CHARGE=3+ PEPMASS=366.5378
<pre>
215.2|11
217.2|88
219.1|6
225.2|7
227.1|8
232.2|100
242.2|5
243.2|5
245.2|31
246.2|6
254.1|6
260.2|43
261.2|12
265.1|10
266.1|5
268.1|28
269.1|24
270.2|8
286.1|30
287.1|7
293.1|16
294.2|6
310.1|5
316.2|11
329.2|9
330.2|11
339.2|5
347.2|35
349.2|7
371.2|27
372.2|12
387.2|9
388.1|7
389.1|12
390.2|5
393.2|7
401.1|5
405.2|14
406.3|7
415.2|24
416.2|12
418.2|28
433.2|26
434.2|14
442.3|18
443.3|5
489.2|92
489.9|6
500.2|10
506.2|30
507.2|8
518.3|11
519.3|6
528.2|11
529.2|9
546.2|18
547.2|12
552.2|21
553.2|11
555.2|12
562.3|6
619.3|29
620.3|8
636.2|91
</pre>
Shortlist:
1) ERFLYELK	98%
PTMs: none
Chemical formula: C52H80N12O14
Explained intensity: 26%
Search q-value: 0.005
Protein match: Teichuronic acid biosynthesis protein TuaF (tuaF, O32269)
Protein positions: 163-170
Residues whose order the peaks leave open: E1-R2, L7-K8
Ion assignments:
| m/z | ion |
|---|---|
| 217.2 | b3^2+ |
| 260.2 | y2 |
| 286.1 | b2 |
| 371.2 | y3-H2O |
| 433.2 | b3 |
| 415.2 | b3-H2O |
| 552.2 | y4 |
| 546.2 | b4 |
| 405.2 | a3 |
| 389.1 | y3 |

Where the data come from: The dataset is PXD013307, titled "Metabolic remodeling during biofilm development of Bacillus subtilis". Sample origin: Bacillus subtilis subsp. subtilis NCIB 3610 = ATCC 6051 = DSM 10. Conditions of this sample: strain: NCIB 3610; material: pellicle biofilm cells; time: 32 h. Proteins were proteolysed with trypsin. The fragments were produced by HCD. Low-resolution MS/MS; allow 0.5 m/z on fragment masses.